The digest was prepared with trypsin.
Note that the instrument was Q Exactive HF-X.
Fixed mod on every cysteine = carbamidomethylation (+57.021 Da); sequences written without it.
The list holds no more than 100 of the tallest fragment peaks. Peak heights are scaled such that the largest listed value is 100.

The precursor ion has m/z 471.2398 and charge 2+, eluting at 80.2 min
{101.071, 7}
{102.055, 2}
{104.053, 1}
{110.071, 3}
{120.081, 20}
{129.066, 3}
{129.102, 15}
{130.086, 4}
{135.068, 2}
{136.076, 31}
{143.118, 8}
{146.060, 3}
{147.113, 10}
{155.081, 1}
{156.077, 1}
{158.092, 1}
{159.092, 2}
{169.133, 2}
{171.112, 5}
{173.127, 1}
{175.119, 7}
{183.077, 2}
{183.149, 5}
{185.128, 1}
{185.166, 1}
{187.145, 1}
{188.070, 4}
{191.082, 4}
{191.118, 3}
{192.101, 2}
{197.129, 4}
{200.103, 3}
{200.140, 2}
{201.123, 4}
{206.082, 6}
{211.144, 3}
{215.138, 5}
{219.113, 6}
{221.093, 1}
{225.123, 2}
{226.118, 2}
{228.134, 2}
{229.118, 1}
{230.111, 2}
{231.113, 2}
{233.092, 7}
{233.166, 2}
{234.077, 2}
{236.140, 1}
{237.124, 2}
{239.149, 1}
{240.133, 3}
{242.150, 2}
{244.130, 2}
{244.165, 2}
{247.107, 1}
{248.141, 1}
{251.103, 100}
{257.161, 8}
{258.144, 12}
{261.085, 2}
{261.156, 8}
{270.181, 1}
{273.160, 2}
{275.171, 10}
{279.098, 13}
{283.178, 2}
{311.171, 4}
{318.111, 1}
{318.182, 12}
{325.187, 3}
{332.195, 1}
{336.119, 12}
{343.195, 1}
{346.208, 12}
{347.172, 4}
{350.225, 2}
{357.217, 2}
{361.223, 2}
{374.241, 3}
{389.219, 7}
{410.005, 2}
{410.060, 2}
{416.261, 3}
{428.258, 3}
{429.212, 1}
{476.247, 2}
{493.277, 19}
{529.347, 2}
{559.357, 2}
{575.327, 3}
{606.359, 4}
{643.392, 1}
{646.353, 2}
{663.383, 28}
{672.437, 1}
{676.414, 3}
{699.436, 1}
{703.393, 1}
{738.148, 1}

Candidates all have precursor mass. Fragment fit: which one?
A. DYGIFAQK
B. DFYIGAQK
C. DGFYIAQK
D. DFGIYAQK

Option A, DYGIFAQK. Counting the matched b and y ions gives 9 for A, 3 for B, 3 for C and 3 for D.

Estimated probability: 99%
Ion assignments:
- 147.113: y(1)
- 275.171: y(2)
- 346.208: y(3)
- 493.277: y(4)
- 606.359: y(5)
- 663.383: y(6)
- 332.195: y(6)++
- 279.098: b(2)
- 336.119: b(3)
- 129.102: y(1)-H2O
- 130.086: y(1)-NH3
- 257.161: y(2)-H2O
- 258.144: y(2)-NH3
- 476.247: y(4)-NH3
- 646.353: y(6)-NH3
- 261.085: b(2)-H2O
- 318.111: b(3)-H2O
- 251.103: a(2)
- 143.118: internal GI-CO
- 171.112: internal GI
- 191.118: internal FA-CO
- 200.103: internal AQ
- 219.113: internal FA
- 221.093: internal YG
- 318.182: internal GIF
- 347.172: internal FAQ
- 389.219: internal GIFA
- 101.071: Q immonium
- 120.081: F immonium
- 136.076: Y immonium